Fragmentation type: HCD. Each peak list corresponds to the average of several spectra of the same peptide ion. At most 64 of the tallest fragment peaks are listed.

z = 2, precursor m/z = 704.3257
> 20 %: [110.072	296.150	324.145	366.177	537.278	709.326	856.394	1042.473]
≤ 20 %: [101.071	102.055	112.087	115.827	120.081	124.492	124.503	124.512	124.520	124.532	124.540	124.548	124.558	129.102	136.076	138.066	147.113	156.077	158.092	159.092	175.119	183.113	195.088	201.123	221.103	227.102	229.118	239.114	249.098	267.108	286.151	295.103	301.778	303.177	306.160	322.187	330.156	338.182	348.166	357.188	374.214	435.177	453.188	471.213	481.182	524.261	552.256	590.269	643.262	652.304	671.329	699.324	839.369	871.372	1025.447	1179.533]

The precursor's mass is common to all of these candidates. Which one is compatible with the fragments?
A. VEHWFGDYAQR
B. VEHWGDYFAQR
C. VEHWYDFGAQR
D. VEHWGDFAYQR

A = VEHWFGDYAQR. The matched b and y ions number 15 for A, 10 for B, 10 for C and 11 for D.

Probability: 99%
Explained peaks: 110.07 -> Imm-H, 856.39 -> y7, 366.18 -> b3, 1042.47 -> y8, 709.33 -> y6, 537.28 -> y4, 324.15 -> internal HW, 296.15 -> internal HW-CO, 590.27 -> y9^2+, 267.11 -> internal EH, 175.12 -> y1, 348.17 -> b3-H2O, 552.26 -> b4, 201.12 -> a2, 524.26 -> a4, 249.10 -> internal EH-H2O, 1179.53 -> y9, 159.09 -> Imm-W, 453.19 -> internal EHW, 136.08 -> Imm-Y, 652.30 -> y5, 699.32 -> b5, 229.12 -> b2, 374.21 -> y3, 286.15 -> y2-NH3, 120.08 -> Imm-F, 1025.45 -> y8-NH3, 471.21 -> internal HWF, 671.33 -> a5, 101.07 -> Imm-Q, 112.09 -> Imm-R-NH3, 303.18 -> y2, 435.18 -> internal EHW-H2O, 158.09 -> y1-NH3, 871.37 -> b7, 839.37 -> y7-NH3, 102.06 -> Imm-E, 338.18 -> a3, 239.11 -> internal EH-CO, 357.19 -> y3-NH3